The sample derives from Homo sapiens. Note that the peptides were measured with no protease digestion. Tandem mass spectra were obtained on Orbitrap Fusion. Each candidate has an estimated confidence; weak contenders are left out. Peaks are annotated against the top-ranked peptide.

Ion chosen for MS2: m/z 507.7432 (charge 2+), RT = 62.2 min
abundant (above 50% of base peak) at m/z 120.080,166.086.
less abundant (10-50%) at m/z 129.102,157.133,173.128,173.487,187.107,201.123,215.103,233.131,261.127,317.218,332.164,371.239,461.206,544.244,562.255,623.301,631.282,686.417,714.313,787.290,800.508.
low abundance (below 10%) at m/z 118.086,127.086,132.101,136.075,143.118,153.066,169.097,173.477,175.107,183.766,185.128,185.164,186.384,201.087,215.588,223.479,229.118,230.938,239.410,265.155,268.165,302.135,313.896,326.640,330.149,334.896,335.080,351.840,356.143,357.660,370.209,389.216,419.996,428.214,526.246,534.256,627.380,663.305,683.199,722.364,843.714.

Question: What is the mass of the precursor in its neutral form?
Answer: The expression (m/z − 1.00728) × 2 evaluates to 1013.472 Da.

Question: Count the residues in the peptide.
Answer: Residue count: 9.

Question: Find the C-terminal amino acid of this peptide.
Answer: Phenylalanine (F).

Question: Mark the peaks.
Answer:
- 120.080: F immonium
- 157.133: internal LA-28
- 166.086: y1
- 173.128: internal TV-28
- 185.128: internal LA
- 201.087: internal AE
- 201.123: internal TV
- 233.131: a2
- 261.127: b2
- 265.155: y2
- 268.165: b3-64
- 302.135: internal AET
- 332.164: b3
- 461.206: b4
- 534.256: a5
- 544.244: b5-18
- 562.255: b5

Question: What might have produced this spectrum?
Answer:
- M(ox)LAETSTVF, probability 0.99

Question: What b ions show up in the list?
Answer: b2, b3, b4 and b5.

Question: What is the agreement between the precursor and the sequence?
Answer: The computed m/z is 507.7443; the error is therefore -2.1 ppm.

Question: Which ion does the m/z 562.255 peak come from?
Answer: The ion observed at m/z 562.255 is b5. It represents the first 5 residues (MLAET), charge 1+.

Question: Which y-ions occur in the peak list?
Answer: y1 and y2.